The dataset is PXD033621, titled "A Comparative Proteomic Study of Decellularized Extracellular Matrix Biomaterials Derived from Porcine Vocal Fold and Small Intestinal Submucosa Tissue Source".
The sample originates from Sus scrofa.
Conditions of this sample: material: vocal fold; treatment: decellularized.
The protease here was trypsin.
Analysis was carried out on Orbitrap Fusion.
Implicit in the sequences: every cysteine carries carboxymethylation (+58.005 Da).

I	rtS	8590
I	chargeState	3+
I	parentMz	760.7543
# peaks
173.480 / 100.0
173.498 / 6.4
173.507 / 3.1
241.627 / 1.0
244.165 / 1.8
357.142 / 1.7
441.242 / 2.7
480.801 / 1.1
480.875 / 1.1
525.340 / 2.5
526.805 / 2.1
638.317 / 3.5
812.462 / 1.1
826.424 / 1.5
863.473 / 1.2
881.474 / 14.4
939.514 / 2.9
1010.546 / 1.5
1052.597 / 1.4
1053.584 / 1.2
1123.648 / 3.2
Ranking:
* LQVQLEDLLAYLPSGDPALPK - 0.90
Formula: C105H170N24O32
Precursor mass error: -0.1 ppm
Intensity explained: 21%
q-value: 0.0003
Order not fixed by the main ion series: L1-D7, Y11-L12, P13-D16, P17-L19, P20-K21
Peak annotations: 881.474 is y_9; 1123.648 is b_10; 939.514 is b_8; 441.242 is y_9++; 525.340 is y_5; 244.165 is y_2; 357.142 is int PSGD; 826.424 is b_7; 1052.597 is b_9